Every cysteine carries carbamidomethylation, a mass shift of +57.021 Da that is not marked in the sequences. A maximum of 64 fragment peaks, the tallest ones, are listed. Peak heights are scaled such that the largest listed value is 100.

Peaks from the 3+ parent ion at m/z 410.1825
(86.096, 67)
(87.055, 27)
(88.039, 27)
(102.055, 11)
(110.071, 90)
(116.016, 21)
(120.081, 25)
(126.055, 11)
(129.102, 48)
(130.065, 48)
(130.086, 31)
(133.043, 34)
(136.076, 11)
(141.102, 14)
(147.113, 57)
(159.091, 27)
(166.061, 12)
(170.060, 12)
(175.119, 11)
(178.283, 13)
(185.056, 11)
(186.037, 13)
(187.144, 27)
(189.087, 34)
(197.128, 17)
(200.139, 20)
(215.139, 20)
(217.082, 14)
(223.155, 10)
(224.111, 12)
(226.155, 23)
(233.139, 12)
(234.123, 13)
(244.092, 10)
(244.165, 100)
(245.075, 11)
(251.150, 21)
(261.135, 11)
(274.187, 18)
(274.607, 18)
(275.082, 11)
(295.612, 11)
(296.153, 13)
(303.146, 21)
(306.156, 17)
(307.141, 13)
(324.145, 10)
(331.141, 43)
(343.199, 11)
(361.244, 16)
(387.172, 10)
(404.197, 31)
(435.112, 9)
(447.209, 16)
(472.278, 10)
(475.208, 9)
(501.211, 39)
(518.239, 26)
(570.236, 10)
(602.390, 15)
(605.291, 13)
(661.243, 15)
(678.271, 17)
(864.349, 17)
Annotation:
- y1, 147.113
- y2, 244.165
- y3, 404.197
- y4, 518.239
- y5, 678.271
- y6, 864.349
- y7++, 501.211
- y1-H2O, 129.102
- y1-NH3, 130.086
- y2-H2O, 226.155
- y3-NH3, 387.172
- y5-NH3, 661.243
- a1, 87.055
- a2, 200.139
- internal IH-CO, 223.155
- internal IH, 251.150
- internal CN, 275.082
- internal HW-CO, 296.153
- internal HW, 324.145
- internal CNC, 435.112
- imm. L/I, 86.096
- imm. H, 110.071
- imm. C(cam), 133.043
- imm. W, 159.091
Candidate: NIHWCNCPK
How sure: secure
Molecular formula: C52H77N17O14S2
Calculated monoisotopic mass: 1227.5277 Da
Intensity explained: 53%
Bond coverage: 7 of 8
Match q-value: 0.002
Observed mass: 1227.526 Da
Specificity: one end was not made by the enzyme
Residues whose order the peaks leave open: N1-I2

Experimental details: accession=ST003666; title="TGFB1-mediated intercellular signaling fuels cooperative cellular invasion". The sample originates from Homo sapiens. Sample conditions: material: conditioned medium; strain: leader subpopulation. Proteins were proteolysed with trypsin. Note that the data were acquired on Thermo Orbitrap Fusion Lumos Tribrid with HCD fragmentation.